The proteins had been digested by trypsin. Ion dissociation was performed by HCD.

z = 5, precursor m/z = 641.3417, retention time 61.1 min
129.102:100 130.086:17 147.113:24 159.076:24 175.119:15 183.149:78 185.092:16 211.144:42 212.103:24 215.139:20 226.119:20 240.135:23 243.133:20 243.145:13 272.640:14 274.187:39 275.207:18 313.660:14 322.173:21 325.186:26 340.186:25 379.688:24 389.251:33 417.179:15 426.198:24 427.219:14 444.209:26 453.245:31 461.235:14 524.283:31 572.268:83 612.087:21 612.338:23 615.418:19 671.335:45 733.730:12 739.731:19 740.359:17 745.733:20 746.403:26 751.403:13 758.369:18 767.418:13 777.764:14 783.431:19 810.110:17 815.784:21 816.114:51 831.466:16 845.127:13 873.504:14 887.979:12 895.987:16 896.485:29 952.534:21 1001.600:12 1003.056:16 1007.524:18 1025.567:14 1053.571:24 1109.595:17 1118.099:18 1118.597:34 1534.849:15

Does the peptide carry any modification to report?
No, none.

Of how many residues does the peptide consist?
The peptide is 27 residues long.

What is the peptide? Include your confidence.
DAKEQVSPLETTLEKFQQEKEELINKK - 0.99

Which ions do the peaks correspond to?
129.102 y1-H2O, 130.086 y1-NH3, 147.113 y1, 159.076 a2, 275.207 y2, 340.186 int(PLE), 379.688 b7++, 389.251 y3, 426.198 b4-H2O, 427.219 int(SPLE), 444.209 b4, 572.268 b5, 615.418 y5, 671.335 b6, 740.359 b7-H2O, 745.733 y18+++, 758.369 b7, 767.418 y12++, 783.431 y19+++, 815.784 y20+++, 816.114 y20+++ M+1, 831.466 y13++, 873.504 y7, 895.987 y14++, 896.485 y14++ M+1, 952.534 y15++, 1001.600 y8, 1003.056 y16++, 1053.571 y17++, 1109.595 y18-NH3++, 1118.099 y18++, 1118.597 y18++ M+1

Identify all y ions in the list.
y1, y2, y3, y5, y7, y8, y12, y13, y14, y15, y16, y17, y18, y19 and y20.